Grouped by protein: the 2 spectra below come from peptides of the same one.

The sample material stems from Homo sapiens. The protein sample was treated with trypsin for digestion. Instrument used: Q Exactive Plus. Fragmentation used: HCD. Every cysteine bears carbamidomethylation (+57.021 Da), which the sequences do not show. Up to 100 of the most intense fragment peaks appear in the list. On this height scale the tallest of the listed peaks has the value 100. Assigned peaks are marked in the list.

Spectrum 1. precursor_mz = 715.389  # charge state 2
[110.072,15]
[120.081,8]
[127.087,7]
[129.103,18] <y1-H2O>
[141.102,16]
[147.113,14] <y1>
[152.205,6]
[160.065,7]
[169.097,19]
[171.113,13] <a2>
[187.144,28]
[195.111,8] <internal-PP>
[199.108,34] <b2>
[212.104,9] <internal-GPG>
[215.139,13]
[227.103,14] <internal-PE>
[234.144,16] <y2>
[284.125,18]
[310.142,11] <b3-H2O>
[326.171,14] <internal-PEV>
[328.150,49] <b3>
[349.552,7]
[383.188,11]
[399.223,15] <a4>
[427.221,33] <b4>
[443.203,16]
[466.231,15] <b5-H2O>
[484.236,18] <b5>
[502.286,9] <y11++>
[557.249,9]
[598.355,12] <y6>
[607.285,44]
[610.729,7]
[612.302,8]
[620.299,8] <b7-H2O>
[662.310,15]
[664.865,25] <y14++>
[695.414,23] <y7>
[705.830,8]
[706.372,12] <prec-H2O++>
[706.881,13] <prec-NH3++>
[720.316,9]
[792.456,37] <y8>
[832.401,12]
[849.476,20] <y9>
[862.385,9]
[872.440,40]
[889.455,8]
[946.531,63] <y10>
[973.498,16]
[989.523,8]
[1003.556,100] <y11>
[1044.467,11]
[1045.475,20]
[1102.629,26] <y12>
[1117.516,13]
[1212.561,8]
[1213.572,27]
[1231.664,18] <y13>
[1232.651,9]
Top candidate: TPEVGPGPPPGPLSK
Confidence: 0.99

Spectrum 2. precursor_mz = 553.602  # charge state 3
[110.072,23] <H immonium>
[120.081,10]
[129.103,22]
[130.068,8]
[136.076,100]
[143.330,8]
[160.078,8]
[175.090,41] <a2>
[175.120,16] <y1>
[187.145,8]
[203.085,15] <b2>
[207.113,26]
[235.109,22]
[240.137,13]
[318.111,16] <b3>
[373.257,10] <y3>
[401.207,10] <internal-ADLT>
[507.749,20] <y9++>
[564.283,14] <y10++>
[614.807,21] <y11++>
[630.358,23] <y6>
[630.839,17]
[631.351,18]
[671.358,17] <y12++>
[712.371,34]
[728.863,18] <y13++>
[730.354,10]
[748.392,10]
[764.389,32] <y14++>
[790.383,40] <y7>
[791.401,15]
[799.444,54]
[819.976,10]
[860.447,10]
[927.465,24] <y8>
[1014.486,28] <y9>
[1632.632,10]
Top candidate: MADLTISHCAADVVR
Confidence: 0.99

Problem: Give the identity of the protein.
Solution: Lysine-specific demethylase 6B (KDM6B, O15054).